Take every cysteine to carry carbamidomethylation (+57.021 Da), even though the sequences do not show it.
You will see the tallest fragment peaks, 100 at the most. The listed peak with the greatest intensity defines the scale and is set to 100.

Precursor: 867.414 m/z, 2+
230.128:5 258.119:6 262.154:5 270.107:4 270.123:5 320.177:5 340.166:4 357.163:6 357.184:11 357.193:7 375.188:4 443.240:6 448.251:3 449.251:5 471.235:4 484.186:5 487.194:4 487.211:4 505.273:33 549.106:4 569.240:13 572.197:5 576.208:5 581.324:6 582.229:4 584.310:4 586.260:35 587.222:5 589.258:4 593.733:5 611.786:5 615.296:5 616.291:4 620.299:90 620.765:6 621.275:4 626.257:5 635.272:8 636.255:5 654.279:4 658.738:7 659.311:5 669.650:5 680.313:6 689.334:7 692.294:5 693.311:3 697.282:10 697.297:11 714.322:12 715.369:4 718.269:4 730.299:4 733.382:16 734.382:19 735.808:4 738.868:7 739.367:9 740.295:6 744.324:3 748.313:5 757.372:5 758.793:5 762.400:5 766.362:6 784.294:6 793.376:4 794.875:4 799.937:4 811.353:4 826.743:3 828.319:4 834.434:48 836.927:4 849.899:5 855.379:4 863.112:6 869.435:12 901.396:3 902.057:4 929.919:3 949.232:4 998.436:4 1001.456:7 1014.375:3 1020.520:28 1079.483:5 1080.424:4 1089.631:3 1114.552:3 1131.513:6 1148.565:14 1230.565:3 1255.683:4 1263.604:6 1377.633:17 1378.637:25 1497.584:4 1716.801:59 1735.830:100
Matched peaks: y2 +SR (262.154), y4 +SV (448.251), y5 +G (505.273), y6 +N[+0.9840] (620.299), y7 +L (733.382), y8 +T (834.434), y9 +W (1020.520), y10 +Q (1148.565), y11 +D (1263.604), y12 +N (1377.633), y12^2 (689.334), y13^2 +V (738.868), b2 +WA (258.119), b3 +V (357.193), b4 +N (471.235), b5 +D (586.260), b6 +Q (714.322), b8 +WT (1001.456), b9 +L (1114.552), y7-H2O (715.369), y12-H2O^2 (680.313), b5-NH3 (569.240), b6-NH3 (697.297), a2 (230.128), a4 (443.240), y13^2+i (739.367), y12+i (1378.637)
Top hit: WAVNDQWTLN[+0.9840]GSVSR 99%
PTMs: deamidation on N10; Theoretical neutral mass: 1732.8169 Da; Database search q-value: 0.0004; Protein match: Long-chain fatty acid transport protein (CCNA_02179, A0A0H3CA13); Position in protein: 285-299; Neutral mass: 1732.813 Da; Order not fixed by the main ion series: W1-A2, S12-V13, S14-R15

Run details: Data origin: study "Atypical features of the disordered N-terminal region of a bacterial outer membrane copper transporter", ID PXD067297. Material from Caulobacter vibrioides NA1000 was analysed. Sample details: strain: NA1000; medium: PYE. Digest: trypsin. The mass spectrometer used for acquisition was timsTOF Pro.